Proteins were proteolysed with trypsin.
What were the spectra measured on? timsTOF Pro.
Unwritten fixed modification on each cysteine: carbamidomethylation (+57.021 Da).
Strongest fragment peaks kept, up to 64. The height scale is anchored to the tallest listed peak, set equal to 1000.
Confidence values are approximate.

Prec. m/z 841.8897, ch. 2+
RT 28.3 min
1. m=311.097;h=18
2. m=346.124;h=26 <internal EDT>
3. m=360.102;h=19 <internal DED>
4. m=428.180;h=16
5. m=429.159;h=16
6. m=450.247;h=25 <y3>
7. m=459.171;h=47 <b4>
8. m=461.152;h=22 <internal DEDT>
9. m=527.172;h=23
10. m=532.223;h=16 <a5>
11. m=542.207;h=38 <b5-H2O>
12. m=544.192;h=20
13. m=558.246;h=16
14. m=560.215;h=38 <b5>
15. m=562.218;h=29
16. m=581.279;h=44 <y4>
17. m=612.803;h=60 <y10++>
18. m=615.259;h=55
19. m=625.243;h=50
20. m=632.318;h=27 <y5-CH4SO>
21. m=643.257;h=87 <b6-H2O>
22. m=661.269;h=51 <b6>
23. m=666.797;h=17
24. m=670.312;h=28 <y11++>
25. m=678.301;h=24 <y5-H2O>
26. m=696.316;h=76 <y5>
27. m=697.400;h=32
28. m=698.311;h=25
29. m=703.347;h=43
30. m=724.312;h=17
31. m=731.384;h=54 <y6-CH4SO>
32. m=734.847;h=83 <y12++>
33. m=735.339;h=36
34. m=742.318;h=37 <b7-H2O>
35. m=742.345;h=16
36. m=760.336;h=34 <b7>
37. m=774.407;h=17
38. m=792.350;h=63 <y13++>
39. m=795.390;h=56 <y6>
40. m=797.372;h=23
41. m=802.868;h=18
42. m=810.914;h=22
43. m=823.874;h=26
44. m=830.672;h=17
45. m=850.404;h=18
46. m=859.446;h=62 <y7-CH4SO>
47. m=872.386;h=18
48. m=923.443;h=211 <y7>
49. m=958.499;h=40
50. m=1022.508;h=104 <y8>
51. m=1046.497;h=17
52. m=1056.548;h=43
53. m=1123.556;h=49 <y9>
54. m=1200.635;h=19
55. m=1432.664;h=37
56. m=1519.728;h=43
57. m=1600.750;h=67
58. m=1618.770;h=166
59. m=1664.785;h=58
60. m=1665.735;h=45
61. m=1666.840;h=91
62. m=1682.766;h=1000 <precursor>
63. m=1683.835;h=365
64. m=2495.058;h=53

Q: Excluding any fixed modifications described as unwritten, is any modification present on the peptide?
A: Yes (oxidation on M12).

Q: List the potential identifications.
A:
1) VDEDTTVQVDMM(+15.99)KR 90%
2) VDEDTTVQVDM(+15.99)MKR 5%

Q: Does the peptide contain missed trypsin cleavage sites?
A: No cut occurred after K13, so the count is 1.

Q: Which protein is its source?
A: Alpha-1-antitrypsin homolog (P32759, Cyprinus carpio), residues 189 to 202; it is shared, with other genes numbering 5.

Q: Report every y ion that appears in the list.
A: y3, y4, y5, y6, y7, y8, y9, y10, y11, y12 and y13.